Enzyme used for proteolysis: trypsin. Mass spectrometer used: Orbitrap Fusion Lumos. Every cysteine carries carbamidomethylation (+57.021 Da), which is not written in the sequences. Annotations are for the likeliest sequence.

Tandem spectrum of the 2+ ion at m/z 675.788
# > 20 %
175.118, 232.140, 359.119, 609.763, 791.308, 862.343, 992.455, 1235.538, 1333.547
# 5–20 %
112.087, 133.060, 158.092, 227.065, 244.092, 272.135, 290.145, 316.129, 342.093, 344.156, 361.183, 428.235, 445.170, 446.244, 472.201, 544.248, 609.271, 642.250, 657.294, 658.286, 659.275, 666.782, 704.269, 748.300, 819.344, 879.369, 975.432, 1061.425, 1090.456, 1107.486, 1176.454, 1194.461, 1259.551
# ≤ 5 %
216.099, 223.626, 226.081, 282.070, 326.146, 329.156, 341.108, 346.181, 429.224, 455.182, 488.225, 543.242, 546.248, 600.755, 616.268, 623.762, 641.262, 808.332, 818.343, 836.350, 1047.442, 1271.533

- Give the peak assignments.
  y_1 +R 175.118 | y_2 +D 290.145 | y_3 +R 446.244 | y_6 +SCD 808.332 | y_7 +A 879.369 | y_8 +L 992.455 | y_9 +D 1107.486 | y_10 +Q 1235.538 | b_2 +DQ 244.092 | b_3 +D 359.119 | b_4 +L 472.201 | b_5 +A 543.242 | b_9 1061.425 | b_10 +D 1176.454 | y_1-NH3 158.092 | y_2-H2O 272.135 | y_3-H2O 428.235 | y_3-NH3 429.224 | y_4-NH3 544.248 | y_5-NH3 704.269 | y_6-NH3 791.308 | y_7-NH3 862.343 | y_8-NH3 975.432 | y_9-NH3 1090.456 | y_10-H2O^2 609.271 | y_10-NH3^2 609.763 | b_2-H2O 226.081 | b_2-NH3 227.065 | b_3-H2O 341.108 | b_3-NH3 342.093 | a_2 216.099 | precursor-H2O^2 666.782 | R-NH3 immonium 112.087

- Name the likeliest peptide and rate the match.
  DQDLASCDRDR (firm, 99%)

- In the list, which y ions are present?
  y1, y2, y3, y6, y7, y8, y9 and y10.